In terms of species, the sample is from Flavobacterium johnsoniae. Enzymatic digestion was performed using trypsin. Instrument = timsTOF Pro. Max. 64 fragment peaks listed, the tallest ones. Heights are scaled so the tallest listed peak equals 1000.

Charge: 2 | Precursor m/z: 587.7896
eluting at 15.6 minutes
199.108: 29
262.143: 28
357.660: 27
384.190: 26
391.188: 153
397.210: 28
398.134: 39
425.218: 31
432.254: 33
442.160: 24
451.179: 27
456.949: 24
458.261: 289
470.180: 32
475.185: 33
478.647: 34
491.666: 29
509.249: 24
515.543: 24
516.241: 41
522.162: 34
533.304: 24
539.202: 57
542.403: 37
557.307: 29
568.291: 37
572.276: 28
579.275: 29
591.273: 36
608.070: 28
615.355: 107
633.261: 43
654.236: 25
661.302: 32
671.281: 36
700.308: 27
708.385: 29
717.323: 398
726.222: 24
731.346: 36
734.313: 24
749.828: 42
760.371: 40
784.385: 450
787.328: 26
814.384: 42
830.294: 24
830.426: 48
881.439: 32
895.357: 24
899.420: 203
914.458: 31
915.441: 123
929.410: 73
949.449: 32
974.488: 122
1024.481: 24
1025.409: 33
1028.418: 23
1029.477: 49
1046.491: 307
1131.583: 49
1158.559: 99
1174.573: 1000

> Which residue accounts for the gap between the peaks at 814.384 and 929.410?
The distance between the peaks is 115.026, which fits the residue mass of aspartate (D), 115.027.

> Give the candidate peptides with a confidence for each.
- KFDPNDPDVK, probability 99%

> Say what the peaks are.
384.19: y7-NH3++; 442.16: int DPND; 458.26: y4; 579.28: parent-NH3++; 700.31: b6-NH3; 717.32: b6; 784.39: y7; 814.38: b7; 899.42: y8; 929.41: b8; 1029.48: y9-NH3; 1046.49: y9

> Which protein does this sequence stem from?
histidine kinase (SAMN05444388_108115, A0A1M5RET5), residues 294 to 303.

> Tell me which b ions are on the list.
b6, b7 and b8.

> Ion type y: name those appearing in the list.
y4, y7, y8 and y9.